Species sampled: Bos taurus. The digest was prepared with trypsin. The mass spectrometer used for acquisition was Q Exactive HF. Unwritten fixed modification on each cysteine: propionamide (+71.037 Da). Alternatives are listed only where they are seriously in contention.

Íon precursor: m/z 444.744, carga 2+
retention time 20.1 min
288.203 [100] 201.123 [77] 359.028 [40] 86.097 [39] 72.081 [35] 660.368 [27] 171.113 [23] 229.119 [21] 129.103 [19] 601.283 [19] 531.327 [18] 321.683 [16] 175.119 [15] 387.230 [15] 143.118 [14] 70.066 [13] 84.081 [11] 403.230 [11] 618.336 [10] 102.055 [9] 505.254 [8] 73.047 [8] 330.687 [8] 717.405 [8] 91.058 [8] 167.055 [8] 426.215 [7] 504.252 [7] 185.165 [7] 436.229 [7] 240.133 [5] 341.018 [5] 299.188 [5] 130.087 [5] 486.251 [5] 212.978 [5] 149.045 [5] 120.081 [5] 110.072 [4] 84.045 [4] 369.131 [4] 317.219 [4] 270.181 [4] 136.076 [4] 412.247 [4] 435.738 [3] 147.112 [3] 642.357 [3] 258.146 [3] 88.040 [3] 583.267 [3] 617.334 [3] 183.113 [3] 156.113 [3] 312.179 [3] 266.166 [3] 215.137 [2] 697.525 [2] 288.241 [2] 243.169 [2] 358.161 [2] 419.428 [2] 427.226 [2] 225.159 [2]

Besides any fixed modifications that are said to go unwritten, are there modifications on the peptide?
No, none.

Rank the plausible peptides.
#1 DLEKDIR (prob. 99%)

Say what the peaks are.
immonium E-H2O (84.045); immonium K-NH3 (84.081); immonium L/I (86.097); a(1) (88.040); immonium E (102.055); y(1) (175.119); a(2) (201.123); b(2) (229.119); EK-H2O internal (240.133); EK internal (258.146); y(4)^2 (266.166); y(2) (288.203); y(5)-H2O^2 (321.683); y(5)^2 (330.687); b(3) (358.161); y(6)^2 (387.230); y(3) (403.230); prec-H2O^2 (435.738); prec-NH3^2 (436.229); b(4) (486.251); y(4) (531.327); b(5)-H2O (583.267); b(5) (601.283); y(5)-H2O (642.357); y(5) (660.368)

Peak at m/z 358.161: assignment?
The ion at m/z 358.161 is b(3), corresponding to the first 3 residues (DLE), charge 1+.

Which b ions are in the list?
b2, b3, b4 and b5.

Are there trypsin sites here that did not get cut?
Yes, 1: after K4.